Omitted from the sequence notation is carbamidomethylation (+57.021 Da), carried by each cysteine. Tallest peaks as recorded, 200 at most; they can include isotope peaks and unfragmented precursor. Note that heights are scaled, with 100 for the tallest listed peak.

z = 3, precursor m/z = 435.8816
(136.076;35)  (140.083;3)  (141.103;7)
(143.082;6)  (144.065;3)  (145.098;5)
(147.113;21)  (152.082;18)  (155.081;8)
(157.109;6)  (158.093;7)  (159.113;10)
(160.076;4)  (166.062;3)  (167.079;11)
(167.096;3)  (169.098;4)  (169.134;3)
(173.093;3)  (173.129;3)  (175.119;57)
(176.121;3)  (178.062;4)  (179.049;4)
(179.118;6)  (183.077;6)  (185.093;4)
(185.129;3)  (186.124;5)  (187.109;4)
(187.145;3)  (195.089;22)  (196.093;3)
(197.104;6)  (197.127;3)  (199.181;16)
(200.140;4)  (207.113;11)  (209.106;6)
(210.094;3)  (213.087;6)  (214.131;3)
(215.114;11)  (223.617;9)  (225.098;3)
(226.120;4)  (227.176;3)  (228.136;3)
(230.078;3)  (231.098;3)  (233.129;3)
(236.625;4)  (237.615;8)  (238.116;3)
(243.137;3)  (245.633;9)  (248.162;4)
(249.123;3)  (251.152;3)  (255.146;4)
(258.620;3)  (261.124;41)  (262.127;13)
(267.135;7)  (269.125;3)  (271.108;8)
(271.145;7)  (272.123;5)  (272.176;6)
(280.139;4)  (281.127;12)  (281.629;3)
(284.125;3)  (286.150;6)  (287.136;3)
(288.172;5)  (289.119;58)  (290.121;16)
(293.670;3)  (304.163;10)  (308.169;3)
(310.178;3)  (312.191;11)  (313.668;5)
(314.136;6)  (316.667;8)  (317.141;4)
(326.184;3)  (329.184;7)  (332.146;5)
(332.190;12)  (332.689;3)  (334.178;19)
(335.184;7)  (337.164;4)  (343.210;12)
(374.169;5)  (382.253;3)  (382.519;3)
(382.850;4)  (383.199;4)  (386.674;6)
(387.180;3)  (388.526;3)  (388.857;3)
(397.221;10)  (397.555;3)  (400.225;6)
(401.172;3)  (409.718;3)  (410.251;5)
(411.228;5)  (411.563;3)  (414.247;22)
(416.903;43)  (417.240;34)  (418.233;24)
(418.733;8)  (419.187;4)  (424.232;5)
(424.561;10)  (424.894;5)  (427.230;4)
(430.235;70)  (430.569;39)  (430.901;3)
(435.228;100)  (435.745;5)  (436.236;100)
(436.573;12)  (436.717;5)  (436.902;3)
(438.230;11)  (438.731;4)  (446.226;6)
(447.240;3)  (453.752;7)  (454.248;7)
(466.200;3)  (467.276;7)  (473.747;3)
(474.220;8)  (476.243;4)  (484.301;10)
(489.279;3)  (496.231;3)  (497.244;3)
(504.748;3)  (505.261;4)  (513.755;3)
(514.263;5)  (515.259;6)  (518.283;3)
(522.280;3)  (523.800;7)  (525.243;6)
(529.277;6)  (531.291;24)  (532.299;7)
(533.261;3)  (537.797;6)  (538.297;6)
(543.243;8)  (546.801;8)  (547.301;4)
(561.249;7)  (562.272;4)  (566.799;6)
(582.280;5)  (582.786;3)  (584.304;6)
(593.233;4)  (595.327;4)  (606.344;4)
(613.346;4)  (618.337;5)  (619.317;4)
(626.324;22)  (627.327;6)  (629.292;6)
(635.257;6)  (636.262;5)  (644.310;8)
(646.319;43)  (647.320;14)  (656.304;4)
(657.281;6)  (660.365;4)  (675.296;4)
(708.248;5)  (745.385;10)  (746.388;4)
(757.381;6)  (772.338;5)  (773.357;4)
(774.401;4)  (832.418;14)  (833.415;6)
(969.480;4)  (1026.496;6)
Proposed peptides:
1. AAHGHSVDNLER, confident
Modified residues: none; Chemical formula: C53H84N20O19; Theoretical neutral mass: 1304.6222 Da; Error: +0.6 ppm; Explained intensity: 20%; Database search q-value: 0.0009; Measured neutral mass: 1304.623 Da; Residues whose order the peaks leave open: N9-L10
Peak annotations:
- 143.082: b(2)
- 157.109: y(1)-H2O
- 158.093: y(1)-NH3
- 175.119: y(1)
- 176.121: y(1) isotope
- 237.615: b(5)++
- 238.116: b(5)++ isotope
- 272.123: b(6)-H2O++
- 280.139: b(3)
- 281.127: b(6)++
- 281.629: b(6)++ isotope
- 286.150: y(2)-H2O
- 287.136: y(2)-NH3
- 304.163: y(2)
- 332.146: internal-HGH
- 337.164: b(4)
- 388.526: y(10)+++
- 388.857: y(10)+++ isotope
- 400.225: y(3)-NH3
- 446.226: a(5)
- 474.220: b(5)
- 476.243: y(8)-H2O++
- 504.748: y(9)-H2O++
- 513.755: y(9)++
- 514.263: y(4)-NH3
- 531.291: y(4)
- 532.299: y(4) isotope
- 533.261: a(6)
- 543.243: b(6)-H2O
- 561.249: b(6)
- 582.280: y(10)++
- 582.786: y(10)++ isotope
- 629.292: y(5)-NH3
- 646.319: y(5)
- 647.320: y(5) isotope
- 745.385: y(6)
- 746.388: y(6) isotope
- 832.418: y(7)
- 833.415: y(7) isotope
- 969.480: y(8)
- 1026.496: y(9)

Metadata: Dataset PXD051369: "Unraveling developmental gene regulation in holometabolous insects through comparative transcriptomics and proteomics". This sample is of Bombyx mori origin. The sample: material: whole animal; time: pupa, day 3 post-pupation; stage: pupa. Digest: trypsin. Data were collected with HCD fragmentation on Orbitrap Exploris 480.